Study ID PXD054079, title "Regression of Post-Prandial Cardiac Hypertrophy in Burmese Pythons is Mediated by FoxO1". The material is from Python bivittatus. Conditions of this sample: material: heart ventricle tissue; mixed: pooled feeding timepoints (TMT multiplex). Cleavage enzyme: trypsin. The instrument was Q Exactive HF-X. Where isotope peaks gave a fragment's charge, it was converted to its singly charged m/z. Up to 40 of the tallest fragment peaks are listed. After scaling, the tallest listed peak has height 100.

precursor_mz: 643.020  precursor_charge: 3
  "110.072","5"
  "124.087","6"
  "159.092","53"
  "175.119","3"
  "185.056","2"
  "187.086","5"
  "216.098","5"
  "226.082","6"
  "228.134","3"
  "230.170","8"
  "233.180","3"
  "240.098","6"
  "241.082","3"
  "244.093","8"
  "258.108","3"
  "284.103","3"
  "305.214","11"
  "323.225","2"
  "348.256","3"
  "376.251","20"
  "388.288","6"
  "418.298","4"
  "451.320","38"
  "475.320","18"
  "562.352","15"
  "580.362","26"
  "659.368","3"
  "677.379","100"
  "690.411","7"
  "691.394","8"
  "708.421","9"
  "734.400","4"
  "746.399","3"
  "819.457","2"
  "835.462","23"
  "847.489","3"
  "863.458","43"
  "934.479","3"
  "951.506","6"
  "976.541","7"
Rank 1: [+304.2071]-AVSDWINEQEK[+304.2071]
Conf.: 99%
Modifications: a TMTpro tag on the N-terminus and a TMTpro tag on K11
Backbone bonds with an ion: 9 of 10
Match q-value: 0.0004
From protein: Interleukin enhancer-binding factor 3 isoform X1 (ILF3, A0A9F3QTR3)
Protein's organism: Python bivittatus
Precursor neutral mass: 1926.038 Da
Order taken from the database: N7-E8
Matched peaks:
451.320 y1
580.362 y2
708.421 y3
951.506 y5
376.251 b1
475.320 b2
562.352 b3
677.379 b4
863.458 b5
976.541 b6
690.411 y3-18
691.394 y3-17
819.457 y4-18
934.479 y5-17
659.368 b4-18
348.256 a1
835.462 a5
216.098 NE-28 internal
226.082 NE-18 internal
228.134 IN internal
240.098 EQ-18 internal
244.093 NE internal
258.108 EQ internal
159.092 imm(W)
305.214 tag ion